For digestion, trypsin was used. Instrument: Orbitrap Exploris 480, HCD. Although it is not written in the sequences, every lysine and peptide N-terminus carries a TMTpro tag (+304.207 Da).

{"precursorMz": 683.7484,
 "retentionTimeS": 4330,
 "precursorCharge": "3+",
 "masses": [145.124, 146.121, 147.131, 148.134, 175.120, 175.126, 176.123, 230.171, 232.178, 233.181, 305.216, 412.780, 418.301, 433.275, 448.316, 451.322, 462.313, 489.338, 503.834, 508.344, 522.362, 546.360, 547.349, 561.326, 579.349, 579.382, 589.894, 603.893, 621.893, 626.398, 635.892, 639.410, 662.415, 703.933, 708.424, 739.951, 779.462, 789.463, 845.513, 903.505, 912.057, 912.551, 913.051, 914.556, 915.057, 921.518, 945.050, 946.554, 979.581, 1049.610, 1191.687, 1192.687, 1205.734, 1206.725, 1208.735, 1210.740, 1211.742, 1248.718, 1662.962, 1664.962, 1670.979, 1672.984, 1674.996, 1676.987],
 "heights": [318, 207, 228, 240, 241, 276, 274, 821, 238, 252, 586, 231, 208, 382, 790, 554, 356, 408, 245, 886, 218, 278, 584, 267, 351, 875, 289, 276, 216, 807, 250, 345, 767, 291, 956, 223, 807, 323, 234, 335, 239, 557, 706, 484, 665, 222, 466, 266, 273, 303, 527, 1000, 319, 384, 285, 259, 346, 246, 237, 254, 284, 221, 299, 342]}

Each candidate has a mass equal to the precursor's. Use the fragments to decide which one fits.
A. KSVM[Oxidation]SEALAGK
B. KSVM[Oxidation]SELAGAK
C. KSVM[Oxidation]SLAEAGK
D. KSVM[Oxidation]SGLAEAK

C - KSVM[Oxidation]SLAEAGK.

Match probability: 99%
Fragment matches: 305.216 whole tag, 412.780 b2++, 451.322 y1, 462.313 b3++, 508.344 y2, 579.349 b5++, 579.382 y3, 635.892 b6++, 662.415 prec-CH4SO+++, 708.424 y4, 779.462 y5, 979.581 y7, 1248.718 y10-CH4SO